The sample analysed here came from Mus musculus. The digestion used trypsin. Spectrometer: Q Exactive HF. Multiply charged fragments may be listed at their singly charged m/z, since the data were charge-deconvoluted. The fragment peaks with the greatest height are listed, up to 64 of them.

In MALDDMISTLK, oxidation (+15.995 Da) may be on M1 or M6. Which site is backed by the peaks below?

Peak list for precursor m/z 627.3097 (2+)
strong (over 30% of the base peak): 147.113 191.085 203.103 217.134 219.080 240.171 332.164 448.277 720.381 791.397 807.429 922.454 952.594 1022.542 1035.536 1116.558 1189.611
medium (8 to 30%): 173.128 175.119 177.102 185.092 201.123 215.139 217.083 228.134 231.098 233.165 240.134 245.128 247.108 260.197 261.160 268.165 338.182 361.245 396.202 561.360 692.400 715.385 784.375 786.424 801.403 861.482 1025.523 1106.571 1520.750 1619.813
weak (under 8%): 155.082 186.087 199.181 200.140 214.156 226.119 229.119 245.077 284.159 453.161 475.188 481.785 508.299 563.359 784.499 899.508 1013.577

The modification is placed on M1, which gives M(ox)ALDDMISTLK. Evidence: b2 at 219.080, y8 at 922.454 and y9 at 1035.536. Fits M1. Does not fit M6.

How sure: secure, 99%
Peak annotations: 1035.536 -> y9; 922.454 -> y8; 191.085 -> a2; 219.080 -> b2; 448.277 -> y4; 147.113 -> y1; 807.429 -> y7; 332.164 -> b3; 692.400 -> y6; 268.165 -> b3-CH4SO; 361.245 -> y3; 260.197 -> y2; 561.360 -> y5; 1106.571 -> y10; 475.188 -> int LDDM; 155.082 -> b2-CH4SO